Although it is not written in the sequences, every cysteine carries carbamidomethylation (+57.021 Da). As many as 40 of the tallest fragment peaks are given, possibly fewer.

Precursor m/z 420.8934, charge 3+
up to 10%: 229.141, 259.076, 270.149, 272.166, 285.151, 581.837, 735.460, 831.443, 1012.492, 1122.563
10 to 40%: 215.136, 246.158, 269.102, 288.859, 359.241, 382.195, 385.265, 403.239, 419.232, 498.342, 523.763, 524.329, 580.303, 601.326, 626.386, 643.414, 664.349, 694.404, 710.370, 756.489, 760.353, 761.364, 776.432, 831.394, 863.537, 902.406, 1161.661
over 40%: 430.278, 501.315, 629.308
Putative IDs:
  KEEELMAALAR	0.99
Modifications: none | Molecular formula: C53H93N15O18S | Mass error: +3.2 ppm | Matched intensity: 44% | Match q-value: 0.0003 | Neutral mass: 1259.658 Da | Order not fixed by the main ion series: K1-L5, A10-R11
Peak annotations: y2 at 246.158; y3 at 359.241; y4 at 430.278; y5 at 501.315; b5 at 629.308; b6 at 760.353; b7 at 831.394

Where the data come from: The sample analysed here came from Oncorhynchus mykiss. Proteins were subjected to digestion with trypsin. MS/MS acquired on TripleTOF 5600.